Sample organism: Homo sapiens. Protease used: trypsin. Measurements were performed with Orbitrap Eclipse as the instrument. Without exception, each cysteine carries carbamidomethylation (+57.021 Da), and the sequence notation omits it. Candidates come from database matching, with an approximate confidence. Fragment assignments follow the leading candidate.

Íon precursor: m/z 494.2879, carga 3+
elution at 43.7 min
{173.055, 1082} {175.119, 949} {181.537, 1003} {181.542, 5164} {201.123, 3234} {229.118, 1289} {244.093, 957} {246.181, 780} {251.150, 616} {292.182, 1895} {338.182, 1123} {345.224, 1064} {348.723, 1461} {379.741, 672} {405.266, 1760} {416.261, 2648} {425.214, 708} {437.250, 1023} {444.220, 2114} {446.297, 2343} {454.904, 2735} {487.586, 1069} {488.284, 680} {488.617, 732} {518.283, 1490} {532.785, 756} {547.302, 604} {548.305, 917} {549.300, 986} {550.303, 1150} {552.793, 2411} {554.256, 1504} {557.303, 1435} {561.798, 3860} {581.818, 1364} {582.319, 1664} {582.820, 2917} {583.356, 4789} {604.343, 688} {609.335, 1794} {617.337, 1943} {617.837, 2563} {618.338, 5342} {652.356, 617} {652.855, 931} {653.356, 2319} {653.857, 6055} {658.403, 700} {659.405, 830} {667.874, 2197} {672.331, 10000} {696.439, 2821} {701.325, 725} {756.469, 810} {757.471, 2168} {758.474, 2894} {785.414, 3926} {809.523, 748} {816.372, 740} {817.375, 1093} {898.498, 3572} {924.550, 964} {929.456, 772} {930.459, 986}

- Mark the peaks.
  246.181 y2 +VK, 446.297 y4 +SI, 583.356 y5 +H, 292.182 y5++, 696.439 y6 +L, 348.723 y6++, 809.523 y7 +I, 405.266 y7++, 924.550 y8 +D, 444.220 b4, 557.303 b5 +I, 672.331 b6 +D, 785.414 b7 +I, 898.498 b8 +L, 518.283 b9++ +H, 561.798 b10++ +S, 618.338 b11++ +I, 667.874 b12++ +V, 552.793 b10-H2O++, 609.335 b11-H2O++, 488.284 parent-H2O+++, 488.617 parent-NH3+++, 201.123 SI internal, 229.118 ID internal, 251.150 LH internal, 338.182 LHS internal, 437.250 HSIV internal

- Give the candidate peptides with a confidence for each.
  1. REASIDILHSIVK - 99%